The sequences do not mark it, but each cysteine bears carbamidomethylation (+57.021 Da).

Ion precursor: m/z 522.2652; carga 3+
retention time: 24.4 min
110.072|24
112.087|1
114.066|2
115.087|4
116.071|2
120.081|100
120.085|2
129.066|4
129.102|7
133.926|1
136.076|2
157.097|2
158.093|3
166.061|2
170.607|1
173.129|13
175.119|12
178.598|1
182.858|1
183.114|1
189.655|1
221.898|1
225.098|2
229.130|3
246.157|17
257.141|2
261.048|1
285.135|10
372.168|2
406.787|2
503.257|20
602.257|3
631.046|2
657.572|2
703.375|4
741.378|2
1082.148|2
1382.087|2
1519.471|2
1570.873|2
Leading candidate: FHSTELFSLGAEAR
Confidence: 0.99
Molecular formula: C70H105N19O22
Calculated mass: 1563.7682 Da
Precursor error: +3.6 ppm
Bonds covered: 7 of 13
Peak annotations: [(110.07, "immonium H"), (112.09, "immonium R-NH3"), (120.08, "immonium F"), (129.07, "internal GA"), (158.09, "y1-NH3"), (175.12, "y1"), (225.10, "internal HS"), (229.13, "y2-NH3"), (246.16, "y2"), (257.14, "a2"), (285.14, "b2"), (372.17, "b3"), (503.26, "y5"), (602.26, "b5"), (703.38, "y7")]

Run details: Species: Vibrio anguillarum. Cultures in LB with 2% salt (LBs20) at 25°C harvested at several OD600 values or grown in M9va with salmon serum; pellet and secretome separated, bead homogenization, TCA precipitation, trypsin digestion, nanoLC-MS/MS on Ultimate 3000 with Q Exactive. The digest was prepared with trypsin. The spectra come from Q Exactive, and fragmentation was by HCD.